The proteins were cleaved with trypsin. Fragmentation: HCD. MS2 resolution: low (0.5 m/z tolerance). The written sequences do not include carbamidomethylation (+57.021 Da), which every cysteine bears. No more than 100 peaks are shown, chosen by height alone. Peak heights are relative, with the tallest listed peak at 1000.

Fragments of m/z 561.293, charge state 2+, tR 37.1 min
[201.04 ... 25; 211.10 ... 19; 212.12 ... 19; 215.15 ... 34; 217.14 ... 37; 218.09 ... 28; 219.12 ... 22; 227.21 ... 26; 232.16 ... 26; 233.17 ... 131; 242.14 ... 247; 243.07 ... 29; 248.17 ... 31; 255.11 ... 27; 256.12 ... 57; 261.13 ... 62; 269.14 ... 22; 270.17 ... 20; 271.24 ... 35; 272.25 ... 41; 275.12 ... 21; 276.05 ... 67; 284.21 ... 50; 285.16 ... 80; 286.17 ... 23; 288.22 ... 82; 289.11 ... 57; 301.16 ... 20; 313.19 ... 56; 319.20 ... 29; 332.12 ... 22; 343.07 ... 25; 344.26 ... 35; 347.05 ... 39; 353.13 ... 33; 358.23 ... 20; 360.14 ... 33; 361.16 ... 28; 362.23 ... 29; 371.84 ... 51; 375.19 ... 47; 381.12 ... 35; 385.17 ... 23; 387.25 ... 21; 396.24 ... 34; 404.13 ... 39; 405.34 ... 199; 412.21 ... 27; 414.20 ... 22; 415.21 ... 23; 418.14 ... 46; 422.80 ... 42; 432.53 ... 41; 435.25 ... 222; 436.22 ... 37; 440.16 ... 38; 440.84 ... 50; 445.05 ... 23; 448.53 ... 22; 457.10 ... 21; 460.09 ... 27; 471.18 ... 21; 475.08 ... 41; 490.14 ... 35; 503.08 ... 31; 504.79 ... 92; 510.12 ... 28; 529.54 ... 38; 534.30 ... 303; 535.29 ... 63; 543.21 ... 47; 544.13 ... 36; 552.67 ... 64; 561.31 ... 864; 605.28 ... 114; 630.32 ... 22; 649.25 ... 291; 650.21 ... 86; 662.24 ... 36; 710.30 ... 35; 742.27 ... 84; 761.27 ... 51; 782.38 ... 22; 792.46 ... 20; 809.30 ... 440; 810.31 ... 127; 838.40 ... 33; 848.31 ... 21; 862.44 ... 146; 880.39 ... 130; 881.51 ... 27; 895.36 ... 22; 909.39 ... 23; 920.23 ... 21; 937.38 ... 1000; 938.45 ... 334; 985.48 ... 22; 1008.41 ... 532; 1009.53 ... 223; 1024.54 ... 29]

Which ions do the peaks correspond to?
m/z 288.22: y2
m/z 435.25: y3
m/z 534.30: y4
m/z 649.25: y5
m/z 809.30: y6
m/z 405.34: y6^2+
m/z 880.39: y7
m/z 937.38: y8
m/z 1008.41: y9
m/z 504.79: y9^2+
m/z 242.14: b3
m/z 313.19: b4
m/z 862.44: y7-H2O
m/z 285.16: a4
m/z 436.22: y3 iso1
m/z 535.29: y4 iso1
m/z 650.21: y5 iso1
m/z 810.31: y6 iso1
m/z 881.51: y7 iso1
m/z 938.45: y8 iso1
m/z 1009.53: y9 iso1

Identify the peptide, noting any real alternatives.
IAGACDVFIR
How sure: 0.99